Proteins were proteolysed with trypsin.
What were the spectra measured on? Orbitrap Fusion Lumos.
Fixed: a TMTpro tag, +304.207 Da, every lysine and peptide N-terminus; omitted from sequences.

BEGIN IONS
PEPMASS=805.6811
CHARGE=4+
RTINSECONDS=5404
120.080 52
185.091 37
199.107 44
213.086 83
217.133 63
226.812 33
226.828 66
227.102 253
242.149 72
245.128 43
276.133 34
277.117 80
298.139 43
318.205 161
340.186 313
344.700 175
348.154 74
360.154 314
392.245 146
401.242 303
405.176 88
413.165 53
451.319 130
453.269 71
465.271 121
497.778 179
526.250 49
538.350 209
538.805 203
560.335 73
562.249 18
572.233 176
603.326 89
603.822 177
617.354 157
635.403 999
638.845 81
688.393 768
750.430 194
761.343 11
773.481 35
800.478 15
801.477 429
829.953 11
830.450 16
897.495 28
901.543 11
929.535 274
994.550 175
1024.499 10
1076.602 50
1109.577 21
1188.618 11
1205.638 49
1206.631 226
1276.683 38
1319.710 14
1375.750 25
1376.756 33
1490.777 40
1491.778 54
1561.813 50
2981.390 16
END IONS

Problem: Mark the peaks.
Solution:
451.319	y1
538.350	y2
635.403	y3
318.205	y3 2+
750.430	y4
897.495	y5
994.550	y6
497.778	y6 2+
1109.577	y7
1206.631	y8
603.822	y8 2+
1319.710	y9
829.953	y12 2+
392.245	b1
560.335	b3
617.354	b4
688.393	b5
801.477	b6
929.535	b7
1076.602	b8
1205.638	b9
1276.683	b10
1375.750	b11
1490.777	b12
1561.813	b13
1188.618	b9-NH3
773.481	a6
901.543	a7
185.091	PS internal
199.107	PE-CO internal
213.086	PD internal
217.133	PF-CO internal
227.102	PE internal
242.149	IQ internal
245.128	PF internal
276.133	QF internal
277.117	FE internal
298.139	APE internal
340.186	PEI internal
348.154	FEA internal
360.154	DPF internal
405.176	QFE internal
413.165	DAPE internal
453.269	PEII internal
572.233	PDPFD internal
120.080	imm F
830.450	y12 2+ iso1
1376.756	b11 iso1
1491.778	b12 iso1

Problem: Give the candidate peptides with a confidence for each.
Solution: SPAGAIQFEAVDAPEIIPDPFDPSK
ID confidence: high

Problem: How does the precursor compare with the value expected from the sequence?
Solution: Referenced to the computed m/z of 805.6822, the error is -1.3 ppm.